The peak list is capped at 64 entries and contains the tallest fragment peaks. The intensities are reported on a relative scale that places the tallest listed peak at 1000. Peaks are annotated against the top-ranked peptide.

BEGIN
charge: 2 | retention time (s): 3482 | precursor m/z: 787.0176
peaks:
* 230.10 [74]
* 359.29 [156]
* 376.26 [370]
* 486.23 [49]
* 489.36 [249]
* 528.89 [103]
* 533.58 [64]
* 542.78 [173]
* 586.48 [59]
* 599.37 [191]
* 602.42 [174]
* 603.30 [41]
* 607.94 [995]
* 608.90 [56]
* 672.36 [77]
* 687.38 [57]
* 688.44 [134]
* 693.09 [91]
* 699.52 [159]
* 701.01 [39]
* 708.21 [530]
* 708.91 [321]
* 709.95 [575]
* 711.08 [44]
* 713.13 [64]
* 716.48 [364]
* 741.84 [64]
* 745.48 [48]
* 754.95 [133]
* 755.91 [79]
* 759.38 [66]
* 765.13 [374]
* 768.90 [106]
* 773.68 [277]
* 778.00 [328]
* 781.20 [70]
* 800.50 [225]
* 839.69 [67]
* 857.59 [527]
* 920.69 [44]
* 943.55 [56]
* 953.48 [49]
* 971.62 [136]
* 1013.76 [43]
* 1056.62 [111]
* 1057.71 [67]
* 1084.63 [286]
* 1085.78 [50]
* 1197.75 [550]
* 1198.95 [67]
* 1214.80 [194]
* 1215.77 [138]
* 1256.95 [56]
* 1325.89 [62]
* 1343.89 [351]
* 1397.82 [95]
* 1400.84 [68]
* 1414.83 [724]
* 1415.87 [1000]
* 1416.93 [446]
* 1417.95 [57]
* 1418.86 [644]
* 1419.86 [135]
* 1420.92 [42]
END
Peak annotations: 376.26 is y1 +K(tmt) | 489.36 is y2 +L | 602.42 is y3 +L | 800.50 is y5 +PT | 857.59 is y6 +G | 1214.80 is y7 +K(tmt) | 607.94 is y7++ | 716.48 is b2 +(tmt)-EK(tmt) | 773.68 is b3 +G | 971.62 is b5 +PT | 1084.63 is b6 +L | 542.78 is b6++ | 1197.75 is b7 +L | 839.69 is y6-H2O | 699.52 is b2-NH3 | 953.48 is b5-H2O | 688.44 is a2 | 745.48 is a3 | 943.55 is a5 | 1056.62 is a6 | 359.29 is b1 or y1-NH3 | 778.00 is precursor-H2O++ | 603.30 is y3 13C | 1085.78 is b6 13C | 1198.95 is b7 13C | 1215.77 is y7 13C
Potential peptides:
- (tmt)-EK(tmt)GPTLLK(tmt) | very high
PTMs: a TMT 6/10/11-plex tag on the N-terminus, a TMT 6/10/11-plex tag on K2 and a TMT 6/10/11-plex tag on K8
Molecular formula: C64[13C]12H132N13[15N]3O18
Monoisotopic mass: 1572.0219 Da
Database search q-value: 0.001

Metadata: The sample is from Homo sapiens. Recorded for this sample: fraction: 18. Protease used: trypsin. Instrument: Orbitrap Fusion Lumos; fragmentation: CID. Expect fragment mass errors of up to 0.5 m/z.